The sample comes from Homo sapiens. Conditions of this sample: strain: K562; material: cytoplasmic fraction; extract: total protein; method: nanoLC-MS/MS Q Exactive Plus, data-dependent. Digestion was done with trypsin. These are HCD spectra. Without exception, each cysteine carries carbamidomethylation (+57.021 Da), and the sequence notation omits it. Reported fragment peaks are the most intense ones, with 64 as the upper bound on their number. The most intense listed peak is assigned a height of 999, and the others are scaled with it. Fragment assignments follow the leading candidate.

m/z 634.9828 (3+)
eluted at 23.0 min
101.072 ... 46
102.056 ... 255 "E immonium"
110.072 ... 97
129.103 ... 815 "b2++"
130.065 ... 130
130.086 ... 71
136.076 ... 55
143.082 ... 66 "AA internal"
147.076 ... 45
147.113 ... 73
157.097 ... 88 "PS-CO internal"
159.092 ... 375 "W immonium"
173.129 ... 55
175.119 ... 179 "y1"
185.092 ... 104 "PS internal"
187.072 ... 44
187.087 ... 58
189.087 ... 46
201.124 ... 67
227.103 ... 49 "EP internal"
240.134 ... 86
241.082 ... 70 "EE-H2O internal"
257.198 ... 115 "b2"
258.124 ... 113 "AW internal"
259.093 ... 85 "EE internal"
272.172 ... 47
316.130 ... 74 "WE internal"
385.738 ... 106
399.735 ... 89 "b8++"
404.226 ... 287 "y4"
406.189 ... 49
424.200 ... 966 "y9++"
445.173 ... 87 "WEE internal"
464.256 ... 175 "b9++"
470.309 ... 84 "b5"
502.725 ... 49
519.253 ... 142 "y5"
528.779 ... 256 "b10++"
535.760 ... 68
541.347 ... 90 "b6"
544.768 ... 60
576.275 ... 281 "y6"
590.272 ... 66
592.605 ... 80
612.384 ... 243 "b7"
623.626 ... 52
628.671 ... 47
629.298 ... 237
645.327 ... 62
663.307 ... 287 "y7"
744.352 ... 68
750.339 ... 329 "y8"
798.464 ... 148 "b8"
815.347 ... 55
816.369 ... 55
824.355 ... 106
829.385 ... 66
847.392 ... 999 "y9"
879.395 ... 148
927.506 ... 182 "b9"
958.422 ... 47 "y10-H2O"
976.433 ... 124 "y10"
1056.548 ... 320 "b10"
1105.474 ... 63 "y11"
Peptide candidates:
#1 KKAAAAAWEEPSSGN[Deamidated]GTAR (99%)
PTMs: deamidation on N15 | Elemental formula: C80H127N25O29 | Theoretical neutral mass: 1901.9232 Da | Precursor error: +1.8 ppm | Explained intensity: 77% | From protein: Protein RCC2 (RCC2, Q9P258) | Species: Homo sapiens | Neutral mass: 1901.927 Da | Order not shown by the fragments: G16-A18